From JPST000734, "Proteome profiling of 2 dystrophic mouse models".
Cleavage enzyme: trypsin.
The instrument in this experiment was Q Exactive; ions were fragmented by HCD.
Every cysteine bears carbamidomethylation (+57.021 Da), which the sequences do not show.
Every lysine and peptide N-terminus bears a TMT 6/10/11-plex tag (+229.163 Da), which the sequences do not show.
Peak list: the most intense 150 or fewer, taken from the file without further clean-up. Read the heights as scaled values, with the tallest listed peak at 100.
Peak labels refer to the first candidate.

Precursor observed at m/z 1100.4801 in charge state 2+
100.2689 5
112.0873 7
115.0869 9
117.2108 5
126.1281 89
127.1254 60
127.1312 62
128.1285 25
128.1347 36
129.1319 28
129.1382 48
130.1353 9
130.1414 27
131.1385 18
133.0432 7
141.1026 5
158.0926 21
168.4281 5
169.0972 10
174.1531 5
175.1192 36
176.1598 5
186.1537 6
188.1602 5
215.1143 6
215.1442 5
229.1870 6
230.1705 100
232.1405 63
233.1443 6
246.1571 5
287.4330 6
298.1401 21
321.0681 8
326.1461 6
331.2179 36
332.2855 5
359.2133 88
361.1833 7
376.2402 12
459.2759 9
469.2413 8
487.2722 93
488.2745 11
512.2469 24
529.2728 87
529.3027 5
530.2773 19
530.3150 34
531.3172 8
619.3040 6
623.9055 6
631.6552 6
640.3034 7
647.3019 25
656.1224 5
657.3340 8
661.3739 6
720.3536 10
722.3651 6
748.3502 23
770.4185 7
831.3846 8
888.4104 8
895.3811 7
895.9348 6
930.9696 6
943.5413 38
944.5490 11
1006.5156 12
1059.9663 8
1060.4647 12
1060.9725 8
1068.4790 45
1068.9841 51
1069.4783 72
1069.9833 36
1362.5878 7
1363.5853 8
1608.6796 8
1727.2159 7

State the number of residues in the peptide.
17 residues.

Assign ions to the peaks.
- imm(R-NH3), 112.0873
- tag reporter, 126.1281
- tag reporter, 127.1254
- tag reporter, 127.1312
- tag reporter, 128.1285
- tag reporter, 128.1347
- tag reporter, 129.1319
- tag reporter, 129.1382
- tag reporter, 130.1353
- tag reporter, 130.1414
- tag reporter, 131.1385
- imm(C(cam)), 133.0432
- internal-PA-CO, 141.1026
- y1-NH3, 158.0926
- internal-PA, 169.0972
- y1, 175.1192
- y2-NH3, 215.1143
- tag ion, 230.1705
- y2, 232.1405
- y2 13C, 233.1443
- internal-PAE, 298.1401
- internal-CC, 321.0681
- a1, 331.2179
- b1, 359.2133
- y3, 361.1833
- a2, 459.2759
- b2, 487.2722
- b2 13C, 488.2745
- y5-NH3, 512.2469
- y5, 529.2728
- y5 13C, 530.2773
- a3, 619.3040
- y6-NH3, 640.3034
- b3, 647.3019
- y6, 657.3340
- a4, 720.3536
- b4, 748.3502
- y7, 770.4185
- b5-CH4SO, 831.3846
- b6-CH4SO, 888.4104
- b5, 895.3811
- prec-CH4SO++, 1068.4790
- prec-CH4SO++ 13C, 1068.9841
- prec-CH4SO++ 13C2, 1069.4783
- prec-CH4SO++ 13C3, 1069.9833

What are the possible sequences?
{"EQCTM[Oxidation]GTGCCLQPAEGR": "99%"}

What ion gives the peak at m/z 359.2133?
mz=359.2133; ion=b1; description=the first residue (E), charge 1+

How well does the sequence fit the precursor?
Calculated m/z 1100.4763 implies an error of +3.5 ppm.

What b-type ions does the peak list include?
b1, b2, b3, b4 and b5.